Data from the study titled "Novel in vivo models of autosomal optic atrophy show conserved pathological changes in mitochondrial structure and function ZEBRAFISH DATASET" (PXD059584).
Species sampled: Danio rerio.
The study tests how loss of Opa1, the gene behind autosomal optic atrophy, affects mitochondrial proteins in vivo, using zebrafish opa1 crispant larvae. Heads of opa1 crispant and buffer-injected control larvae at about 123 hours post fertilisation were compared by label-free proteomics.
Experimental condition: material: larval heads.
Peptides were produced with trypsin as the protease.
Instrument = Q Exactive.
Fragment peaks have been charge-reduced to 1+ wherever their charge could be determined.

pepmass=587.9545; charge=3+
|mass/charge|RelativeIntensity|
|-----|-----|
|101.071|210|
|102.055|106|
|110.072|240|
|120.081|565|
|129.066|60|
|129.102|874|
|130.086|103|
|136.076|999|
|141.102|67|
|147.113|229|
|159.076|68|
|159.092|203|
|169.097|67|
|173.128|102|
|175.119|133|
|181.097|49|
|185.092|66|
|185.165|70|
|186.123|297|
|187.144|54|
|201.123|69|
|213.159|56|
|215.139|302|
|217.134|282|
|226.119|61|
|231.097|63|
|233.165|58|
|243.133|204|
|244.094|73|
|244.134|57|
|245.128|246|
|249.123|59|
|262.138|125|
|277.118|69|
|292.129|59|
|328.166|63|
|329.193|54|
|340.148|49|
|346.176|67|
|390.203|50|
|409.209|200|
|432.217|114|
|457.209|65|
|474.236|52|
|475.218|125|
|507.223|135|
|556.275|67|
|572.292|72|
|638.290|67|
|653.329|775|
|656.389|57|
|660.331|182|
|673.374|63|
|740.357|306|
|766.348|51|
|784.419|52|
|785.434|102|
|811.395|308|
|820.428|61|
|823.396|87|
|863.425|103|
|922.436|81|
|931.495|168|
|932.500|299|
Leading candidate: GKPFTEYQASPFFDK
Estimated confidence: near certain, 99%
PTMs: none | Elemental formula: C84H116N18O24 | Calculated mass: 1760.8410 Da | Cleavages seen: 10 of 14 | From protein: Rhodopsin kinase grk7a (grk7a, Q49HM9) | Location: 155-169
Matched peaks: immonium Q 101.071 | immonium E 102.055 | immonium F 120.081 | y1-H2O 129.102 | y1-NH3 130.086 | immonium Y 136.076 | y1 147.113 | int. AS 159.076 | b2-NH3 169.097 | int. SP 185.092 | b2 186.123 | int. PF-CO 217.134 | int. TE 231.097 | int. PF 245.128 | int. FT 249.123 | y2 262.138 | int. YQ 292.129 | int. PFT-H2O 328.166 | int. PFT 346.176 | y3 409.209 | int. PFTE 475.218 | int. PFFD 507.223 | y4 556.275 | y5 653.329 | b6 660.331 | y6 740.357 | y7 811.395 | b7 823.396 | y8-NH3 922.436